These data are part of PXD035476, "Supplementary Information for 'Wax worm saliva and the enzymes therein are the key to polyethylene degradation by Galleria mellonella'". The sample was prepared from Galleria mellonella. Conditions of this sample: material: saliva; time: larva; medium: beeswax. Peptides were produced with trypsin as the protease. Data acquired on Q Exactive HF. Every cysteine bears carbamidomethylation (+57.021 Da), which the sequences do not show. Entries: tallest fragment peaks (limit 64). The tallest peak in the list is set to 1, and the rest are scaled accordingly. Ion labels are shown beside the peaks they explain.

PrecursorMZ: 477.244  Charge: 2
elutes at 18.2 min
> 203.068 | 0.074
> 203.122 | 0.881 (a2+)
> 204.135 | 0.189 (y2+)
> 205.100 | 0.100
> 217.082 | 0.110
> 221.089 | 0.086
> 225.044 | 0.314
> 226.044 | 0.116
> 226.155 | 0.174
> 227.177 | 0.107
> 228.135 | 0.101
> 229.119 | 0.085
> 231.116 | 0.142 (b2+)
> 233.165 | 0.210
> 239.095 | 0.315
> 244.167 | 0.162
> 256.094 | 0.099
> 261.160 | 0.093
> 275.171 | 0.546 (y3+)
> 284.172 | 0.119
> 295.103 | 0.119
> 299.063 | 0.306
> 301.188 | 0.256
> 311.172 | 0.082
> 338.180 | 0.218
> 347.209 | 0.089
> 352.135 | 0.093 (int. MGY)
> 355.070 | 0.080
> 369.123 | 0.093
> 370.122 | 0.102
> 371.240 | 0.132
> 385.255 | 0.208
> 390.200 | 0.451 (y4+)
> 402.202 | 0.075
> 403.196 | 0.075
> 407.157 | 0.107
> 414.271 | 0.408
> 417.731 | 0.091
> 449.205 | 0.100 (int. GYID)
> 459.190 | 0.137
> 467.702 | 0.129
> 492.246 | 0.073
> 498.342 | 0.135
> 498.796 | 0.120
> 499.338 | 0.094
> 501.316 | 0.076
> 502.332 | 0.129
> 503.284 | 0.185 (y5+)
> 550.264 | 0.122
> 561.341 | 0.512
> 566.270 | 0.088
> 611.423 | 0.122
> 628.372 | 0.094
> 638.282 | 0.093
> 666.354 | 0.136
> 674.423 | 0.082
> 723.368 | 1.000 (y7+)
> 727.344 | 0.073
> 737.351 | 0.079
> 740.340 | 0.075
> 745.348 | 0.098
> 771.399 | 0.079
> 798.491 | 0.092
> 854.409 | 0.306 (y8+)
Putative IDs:
#1 VMGYIDAGK | 0.99
Calculated mass: 952.4688 Da | Stretches of unproven order: G3-Y4, G8-K9